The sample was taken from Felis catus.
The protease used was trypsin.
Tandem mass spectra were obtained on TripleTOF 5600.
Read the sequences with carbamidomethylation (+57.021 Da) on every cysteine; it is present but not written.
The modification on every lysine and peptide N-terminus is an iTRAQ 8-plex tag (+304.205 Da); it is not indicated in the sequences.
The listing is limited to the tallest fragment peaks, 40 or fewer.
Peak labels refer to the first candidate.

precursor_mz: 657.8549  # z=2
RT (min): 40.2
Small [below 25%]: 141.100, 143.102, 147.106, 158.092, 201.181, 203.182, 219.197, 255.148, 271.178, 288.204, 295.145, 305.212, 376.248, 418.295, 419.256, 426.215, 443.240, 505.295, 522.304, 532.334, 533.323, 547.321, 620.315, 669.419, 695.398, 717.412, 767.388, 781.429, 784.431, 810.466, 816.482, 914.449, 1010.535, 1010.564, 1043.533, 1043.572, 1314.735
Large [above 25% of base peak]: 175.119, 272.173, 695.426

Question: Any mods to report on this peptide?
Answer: No, none to report.

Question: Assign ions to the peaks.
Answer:
175.119,y1 +R
272.173,y2 +P
418.295,b1 +L
533.323,b2 +D
781.429,b4 +TF
1043.533,b6 +FD
158.092,y1-NH3
255.148,y2-NH3
295.145,int FF
305.212,whole tag

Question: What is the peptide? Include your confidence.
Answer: LDTFFDPR, very high, 99%

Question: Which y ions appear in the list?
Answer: y1 and y2.